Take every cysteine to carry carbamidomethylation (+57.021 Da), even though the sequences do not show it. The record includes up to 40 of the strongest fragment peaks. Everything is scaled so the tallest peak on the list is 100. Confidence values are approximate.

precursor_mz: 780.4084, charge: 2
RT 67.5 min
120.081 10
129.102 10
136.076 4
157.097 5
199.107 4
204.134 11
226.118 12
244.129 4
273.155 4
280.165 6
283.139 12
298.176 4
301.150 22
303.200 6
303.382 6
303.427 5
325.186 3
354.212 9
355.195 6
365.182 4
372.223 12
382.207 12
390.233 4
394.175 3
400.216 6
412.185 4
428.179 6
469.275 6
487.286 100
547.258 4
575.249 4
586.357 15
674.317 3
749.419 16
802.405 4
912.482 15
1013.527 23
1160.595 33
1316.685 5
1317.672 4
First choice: GSVGVFTYYVPSVGK
Posterior probability: 99%
Lower-ranked matches: none found
Chemical formula: C74H110N16O21; Monoisotopic mass: 1558.8031 Da; Mass error: -0.6 ppm; Intensity explained: 85%; Bonds covered: 11 of 14; Observed mass: 1558.802 Da; Order not shown by the fragments: G1-V3, G14-K15
Ion assignments:
m/z 204.13: y2
m/z 303.20: y3
m/z 390.23: y4
m/z 487.29: y5
m/z 586.36: y6
m/z 749.42: y7
m/z 912.48: y8
m/z 1013.53: y9
m/z 1160.60: y10
m/z 1316.69: y12
m/z 244.13: b3
m/z 301.15: b4
m/z 400.22: b5
m/z 129.10: y1-H2O
m/z 372.22: y4-H2O
m/z 469.28: y5-H2O
m/z 226.12: b3-H2O
m/z 283.14: b4-H2O
m/z 382.21: b5-H2O
m/z 273.16: a4
m/z 157.10: internal VG
m/z 394.18: internal FTY-H2O
m/z 412.19: internal FTY
m/z 428.18: internal TYY
m/z 575.25: internal FTYY
m/z 120.08: imm(F)
m/z 136.08: imm(Y)

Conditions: Proteins were proteolysed with trypsin. Fragmentation method: HCD.